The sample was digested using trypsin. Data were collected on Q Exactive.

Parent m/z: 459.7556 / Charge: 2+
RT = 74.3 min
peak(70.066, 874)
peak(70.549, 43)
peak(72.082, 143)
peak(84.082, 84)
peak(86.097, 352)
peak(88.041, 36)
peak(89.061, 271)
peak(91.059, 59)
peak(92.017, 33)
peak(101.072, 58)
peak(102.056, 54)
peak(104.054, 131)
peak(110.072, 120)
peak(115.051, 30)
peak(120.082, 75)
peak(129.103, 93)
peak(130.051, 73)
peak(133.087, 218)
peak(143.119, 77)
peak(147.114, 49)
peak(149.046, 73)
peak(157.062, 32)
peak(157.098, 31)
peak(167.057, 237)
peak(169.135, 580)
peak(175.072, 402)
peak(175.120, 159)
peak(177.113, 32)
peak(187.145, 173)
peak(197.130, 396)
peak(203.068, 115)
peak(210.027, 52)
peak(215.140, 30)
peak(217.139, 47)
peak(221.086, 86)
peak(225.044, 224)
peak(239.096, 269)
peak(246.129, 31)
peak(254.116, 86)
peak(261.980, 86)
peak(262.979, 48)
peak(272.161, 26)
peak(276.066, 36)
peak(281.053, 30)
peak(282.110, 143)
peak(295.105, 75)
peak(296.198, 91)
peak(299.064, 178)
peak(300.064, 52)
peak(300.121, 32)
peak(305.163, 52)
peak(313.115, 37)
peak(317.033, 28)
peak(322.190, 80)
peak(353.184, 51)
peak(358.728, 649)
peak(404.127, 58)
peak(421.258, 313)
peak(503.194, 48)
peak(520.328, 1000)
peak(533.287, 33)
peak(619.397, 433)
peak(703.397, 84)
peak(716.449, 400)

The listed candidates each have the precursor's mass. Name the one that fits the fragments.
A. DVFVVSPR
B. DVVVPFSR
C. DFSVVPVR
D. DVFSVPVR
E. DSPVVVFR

E. Ion types: b and y; matched: 1 for A, 1 for B, 1 for C, 1 for D and 9 for E.

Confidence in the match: secure
Fragment matches:
175.120 → y1
322.190 → y2
421.258 → y3
520.328 → y4
619.397 → y5
716.449 → y6
358.728 → y6++
203.068 → b2
300.121 → b3
305.163 → y2-NH3
282.110 → b3-H2O
88.041 → a1
175.072 → a2
169.135 → internal-PV-CO
197.130 → internal-PV
296.198 → internal-PVV
70.066 → Imm-P
72.082 → Imm-V
120.082 → Imm-F